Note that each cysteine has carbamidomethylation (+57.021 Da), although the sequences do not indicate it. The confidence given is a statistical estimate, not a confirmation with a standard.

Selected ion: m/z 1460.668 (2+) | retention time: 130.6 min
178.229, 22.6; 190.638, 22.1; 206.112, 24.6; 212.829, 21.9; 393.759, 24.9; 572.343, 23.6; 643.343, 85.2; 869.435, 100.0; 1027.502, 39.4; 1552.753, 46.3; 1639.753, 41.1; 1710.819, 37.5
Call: WNSNDFIDAFASPVEAEGTPEPGAEAAK
Match confidence: 60%
Other contenders: none found
Observed mass: 2919.321 Da
Peak assignments:
178.229, 22.6 ?; 190.638, 22.1 ?; 206.112, 24.6 ?; 212.829, 21.9 ?; 393.759, 24.9 ?; 572.343, 23.6 ?; 643.343, 85.2 y7; 869.435, 100.0 y9; 1027.502, 39.4 y11; 1552.753, 46.3 y16; 1639.753, 41.1 y17; 1710.819, 37.5 y18

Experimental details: The biological material was derived from Homo sapiens. Recorded for this sample: material: retinal pigment epithelium, organelle-enriched fraction; clinical group: early AMD (Minnesota Grading System stage 2). The digestion used trypsin. Instrument = Orbitrap Fusion Lumos.